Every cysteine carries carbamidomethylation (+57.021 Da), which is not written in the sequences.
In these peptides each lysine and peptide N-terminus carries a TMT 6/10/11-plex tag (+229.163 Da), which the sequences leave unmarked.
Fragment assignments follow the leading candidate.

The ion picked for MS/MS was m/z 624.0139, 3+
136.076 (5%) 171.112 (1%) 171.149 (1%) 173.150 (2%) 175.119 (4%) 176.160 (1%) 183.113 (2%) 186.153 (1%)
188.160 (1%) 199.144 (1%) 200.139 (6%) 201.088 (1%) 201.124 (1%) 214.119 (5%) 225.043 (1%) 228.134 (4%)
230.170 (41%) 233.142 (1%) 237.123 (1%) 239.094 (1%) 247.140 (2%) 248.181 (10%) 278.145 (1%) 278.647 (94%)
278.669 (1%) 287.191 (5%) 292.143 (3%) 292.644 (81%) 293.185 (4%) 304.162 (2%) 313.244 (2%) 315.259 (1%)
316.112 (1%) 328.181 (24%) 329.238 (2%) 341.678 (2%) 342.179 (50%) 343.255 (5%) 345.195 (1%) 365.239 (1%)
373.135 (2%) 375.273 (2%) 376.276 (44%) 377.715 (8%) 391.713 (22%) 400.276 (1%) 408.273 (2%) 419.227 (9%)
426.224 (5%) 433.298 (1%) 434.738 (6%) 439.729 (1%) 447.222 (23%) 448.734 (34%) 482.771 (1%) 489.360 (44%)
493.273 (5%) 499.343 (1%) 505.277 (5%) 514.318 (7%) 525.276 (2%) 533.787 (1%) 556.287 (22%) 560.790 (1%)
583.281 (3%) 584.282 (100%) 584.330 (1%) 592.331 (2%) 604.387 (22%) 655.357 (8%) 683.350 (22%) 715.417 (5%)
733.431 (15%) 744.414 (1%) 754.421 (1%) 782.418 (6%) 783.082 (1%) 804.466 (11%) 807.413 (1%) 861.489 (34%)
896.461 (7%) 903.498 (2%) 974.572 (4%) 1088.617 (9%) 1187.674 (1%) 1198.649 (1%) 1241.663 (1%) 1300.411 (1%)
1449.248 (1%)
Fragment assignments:
376.28: y1 +K
489.36: y2 +L
604.39: y3 +D
733.43: y4 +E
804.47: y5 +A
861.49: y6 +G
974.57: y7 +I
1088.62: y8 +N
1187.67: y9 +V
287.19: b1 +G
447.22: b2 +C
584.28: b3 +H
292.64: b3²⁺
683.35: b4 +V
342.18: b4²⁺
782.42: b5 +V
391.71: b5²⁺
896.46: b6 +N
448.73: b6²⁺
505.28: b7²⁺ +I
533.79: b8²⁺ +G
715.42: y4-H2O
439.73: b6-H2O²⁺
525.28: b8-NH3²⁺
560.79: b9-NH3²⁺
419.23: a2
556.29: a3
655.36: a4
754.42: a5
171.11: int(IG)
171.15: int(VV-CO)
199.14: int(VV)
200.14: int(NI-CO)
201.09: int(AE)
214.12: int(VN)
228.13: int(NI)
316.11: int(AED)
373.14: int(GAED)
230.17: tag ion
Putative peptide: GCHVVNIGAEDLK - high, 99%
Molecular formula: C75[13C]8H138N20[15N]2O24S
Monoisotopic mass: 1869.0184 Da
Precursor mass error: +0.8 ppm
Intensity explained: 74%
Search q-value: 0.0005
Protein: Plastin-2 (LCP1, P13796)
Organism: Homo sapiens
Observed mass: 1869.020 Da
Stretches of unproven order: none

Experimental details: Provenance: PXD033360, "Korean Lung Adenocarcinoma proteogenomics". The origin of the sample is Homo sapiens. Experimental condition: material: lung tissue; clinical group: never-smoker lung adenocarcinoma without EGFR or ALK alteration; extract: tryptic peptides, high-pH reversed-phase fraction, global proteome; fraction: 13. Proteins were proteolysed with trypsin. Fragmentation was carried out by HCD, with Q Exactive as the instrument.